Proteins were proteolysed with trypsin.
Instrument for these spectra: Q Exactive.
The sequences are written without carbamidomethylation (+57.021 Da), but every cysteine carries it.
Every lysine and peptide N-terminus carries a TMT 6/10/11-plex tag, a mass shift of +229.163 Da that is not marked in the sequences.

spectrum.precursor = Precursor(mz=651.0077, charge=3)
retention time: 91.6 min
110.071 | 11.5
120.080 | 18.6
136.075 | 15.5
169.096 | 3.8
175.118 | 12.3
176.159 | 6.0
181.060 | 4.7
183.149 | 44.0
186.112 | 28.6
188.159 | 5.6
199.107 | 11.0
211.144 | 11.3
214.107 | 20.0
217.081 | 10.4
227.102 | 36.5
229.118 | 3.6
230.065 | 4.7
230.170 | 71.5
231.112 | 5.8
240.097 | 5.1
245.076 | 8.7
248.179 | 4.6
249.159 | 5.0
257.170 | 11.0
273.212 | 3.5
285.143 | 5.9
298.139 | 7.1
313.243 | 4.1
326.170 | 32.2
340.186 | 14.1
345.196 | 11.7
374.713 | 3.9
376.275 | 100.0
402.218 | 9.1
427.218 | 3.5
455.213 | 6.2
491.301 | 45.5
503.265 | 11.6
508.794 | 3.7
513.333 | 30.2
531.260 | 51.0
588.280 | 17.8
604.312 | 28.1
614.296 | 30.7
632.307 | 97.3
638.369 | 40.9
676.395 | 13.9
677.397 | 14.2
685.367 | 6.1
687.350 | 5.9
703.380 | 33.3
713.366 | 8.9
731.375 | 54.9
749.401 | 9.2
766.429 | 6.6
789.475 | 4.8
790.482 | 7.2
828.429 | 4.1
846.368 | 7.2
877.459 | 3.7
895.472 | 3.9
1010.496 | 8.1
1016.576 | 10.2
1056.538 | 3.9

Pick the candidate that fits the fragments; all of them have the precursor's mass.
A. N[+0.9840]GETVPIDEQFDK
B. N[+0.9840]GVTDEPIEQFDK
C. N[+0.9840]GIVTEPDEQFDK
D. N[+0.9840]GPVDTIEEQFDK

A. Number of matched b and y ions: 13 for A, 8 for B, 9 for C and 9 for D.

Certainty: 99%
Fragment annotation: immonium F (120.08) | int. PI-28 (183.15) | int. PI (211.14) | int. DE-28 (217.08) | int. ID (229.12) | tag ion (230.17) | int. DE (245.08) | int. PID (326.17) | b1 (345.20) | y4-18^2 (374.71) | y1 (376.28) | b2 (402.22) | int. ETVP (427.22) | int. PIDE (455.21) | y2 (491.30) | a3 (503.27) | b3 (531.26) | a4 (604.31) | b4-18 (614.30) | b4 (632.31) | y3 (638.37) | a5 (703.38) | b5-18 (713.37) | b5 (731.38) | y4-17 (749.40) | y4 (766.43) | b6 (828.43) | y5-18 (877.46) | y5 (895.47) | y6 (1010.50) | b8 (1056.54)